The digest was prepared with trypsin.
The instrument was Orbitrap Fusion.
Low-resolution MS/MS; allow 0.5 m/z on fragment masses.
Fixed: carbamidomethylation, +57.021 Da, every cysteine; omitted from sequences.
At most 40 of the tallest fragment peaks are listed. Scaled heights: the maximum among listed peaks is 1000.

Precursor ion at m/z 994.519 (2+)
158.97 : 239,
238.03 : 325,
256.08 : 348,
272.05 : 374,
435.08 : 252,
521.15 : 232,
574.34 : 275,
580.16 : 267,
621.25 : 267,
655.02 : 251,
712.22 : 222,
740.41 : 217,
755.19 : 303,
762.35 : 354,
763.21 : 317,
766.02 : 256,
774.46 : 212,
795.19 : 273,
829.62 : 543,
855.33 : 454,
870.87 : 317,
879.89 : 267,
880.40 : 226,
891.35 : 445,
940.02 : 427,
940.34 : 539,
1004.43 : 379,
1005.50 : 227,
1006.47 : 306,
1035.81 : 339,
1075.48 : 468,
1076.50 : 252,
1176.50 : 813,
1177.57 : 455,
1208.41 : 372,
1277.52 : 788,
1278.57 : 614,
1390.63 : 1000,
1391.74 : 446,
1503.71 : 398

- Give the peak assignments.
  272.05  y2
574.34  y5
762.35  y7
891.35  y8
1004.43  y9
1075.48  y10
1176.50  y11
1277.52  y12
1390.63  y13
1503.71  y14
879.89  y17++
580.16  b6-H2O
795.19  b8-NH3
1005.50  y9 isotope
1076.50  y10 isotope
1177.57  y11 isotope
1278.57  y12 isotope
1391.74  y13 isotope

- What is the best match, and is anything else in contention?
  DNPGTLLTTAIETSSSKPR
Match confidence: 99%
Other contenders: -